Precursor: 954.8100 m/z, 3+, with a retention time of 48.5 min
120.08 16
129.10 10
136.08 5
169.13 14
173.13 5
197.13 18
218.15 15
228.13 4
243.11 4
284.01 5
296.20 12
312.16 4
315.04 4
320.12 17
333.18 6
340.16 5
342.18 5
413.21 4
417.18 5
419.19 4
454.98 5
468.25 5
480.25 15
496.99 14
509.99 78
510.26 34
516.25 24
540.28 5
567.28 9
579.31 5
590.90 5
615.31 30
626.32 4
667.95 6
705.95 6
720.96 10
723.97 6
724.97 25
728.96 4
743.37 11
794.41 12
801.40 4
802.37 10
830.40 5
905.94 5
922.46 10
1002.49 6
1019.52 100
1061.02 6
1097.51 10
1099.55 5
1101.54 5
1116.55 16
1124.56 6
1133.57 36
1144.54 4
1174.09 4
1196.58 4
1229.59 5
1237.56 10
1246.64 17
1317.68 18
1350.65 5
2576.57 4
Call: DTERLIGDAAKNQVAM[+15.9949]NPQNTVFDAK
Estimated probability: 90%
Theoretical neutral mass: 2861.3978 Da
Precursor mass error: +3.6 ppm
Intensity explained: 46%
Protein match: Heat shock 70 kDa protein 1-like (HSPA1L, P34931)
Organism: Homo sapiens
Observed mass: 2861.408 Da
Annotated peaks: 218.15: y2, 333.18: y3, 480.25: y4, 579.31: y5, 794.41: y7, 922.46: y8, 1019.52: y9, 510.26: y9(2+), 1133.57: y10, 567.28: y10(2+), 1124.56: y21(2+), 615.31: b5, 129.10: y1-H2O, 1002.49: y9-NH3, 1116.55: y10-NH3, 228.13: int QV, 243.11: int NQ, 340.16: int NPQ, 342.18: int NQV, 413.21: int NQVA, 540.28: int PQNTV, 120.08: imm. F

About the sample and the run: The material is from Homo sapiens. The spectra were recorded with HCD fragmentation.